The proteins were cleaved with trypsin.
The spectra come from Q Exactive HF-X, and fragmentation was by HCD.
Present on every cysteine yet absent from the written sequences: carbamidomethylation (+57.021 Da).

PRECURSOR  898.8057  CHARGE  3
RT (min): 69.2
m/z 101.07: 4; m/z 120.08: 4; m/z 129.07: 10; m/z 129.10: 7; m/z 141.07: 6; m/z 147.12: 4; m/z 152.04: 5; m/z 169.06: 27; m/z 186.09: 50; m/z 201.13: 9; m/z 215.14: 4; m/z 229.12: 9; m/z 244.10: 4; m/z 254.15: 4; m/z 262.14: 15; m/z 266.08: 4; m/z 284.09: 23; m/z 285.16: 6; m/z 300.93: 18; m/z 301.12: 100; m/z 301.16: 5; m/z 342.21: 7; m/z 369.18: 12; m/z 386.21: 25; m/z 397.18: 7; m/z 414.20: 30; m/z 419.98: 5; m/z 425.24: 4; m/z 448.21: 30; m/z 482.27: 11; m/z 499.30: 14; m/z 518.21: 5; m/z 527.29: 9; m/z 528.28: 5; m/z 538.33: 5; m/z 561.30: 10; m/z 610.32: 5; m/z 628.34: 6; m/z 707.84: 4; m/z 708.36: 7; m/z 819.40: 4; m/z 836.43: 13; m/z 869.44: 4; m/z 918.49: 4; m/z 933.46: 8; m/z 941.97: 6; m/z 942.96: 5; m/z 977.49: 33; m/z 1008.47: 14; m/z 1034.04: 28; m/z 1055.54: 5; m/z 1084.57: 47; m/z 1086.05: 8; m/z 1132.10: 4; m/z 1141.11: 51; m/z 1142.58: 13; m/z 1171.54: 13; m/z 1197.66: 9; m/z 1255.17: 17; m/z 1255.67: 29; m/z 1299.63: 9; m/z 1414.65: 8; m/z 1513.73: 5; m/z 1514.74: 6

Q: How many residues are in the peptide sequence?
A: Length: 24 residues.

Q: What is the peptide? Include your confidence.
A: GQDILTLAQQLVDKYGDQFIGEDK (confidence 99%)

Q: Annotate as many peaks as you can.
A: 101.07 imm Q, 120.08 imm F, 129.10 y1-18, 147.12 y1, 169.06 b2-17, 186.09 b2, 201.13 int DI-28, 215.14 int LT, 229.12 int DI, 244.10 int QD, 262.14 y2, 284.09 b3-17, 301.12 b3, 342.21 int DIL, 386.21 a4, 397.18 b4-17, 414.20 b4, 448.21 y4, 499.30 a5, 527.29 b5, 561.30 y5, 610.32 b6-18, 628.34 b6, 707.84 y12^2, 708.36 y6, 819.40 y7-17, 836.43 y7, 869.44 y15-17^2, 933.46 y16-17^2, 941.97 y16^2, 977.49 y17^2, 1008.47 y9, 1034.04 y18^2, 1084.57 y19^2, 1132.10 y20-18^2, 1141.11 y20^2, 1171.54 y10, 1197.66 y21^2, 1255.17 y22^2, 1255.67 y22^2 isotope, 1299.63 y11, 1414.65 y12, 1513.73 y13, 1514.74 y13 isotope

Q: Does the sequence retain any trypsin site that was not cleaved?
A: 1, located after K14.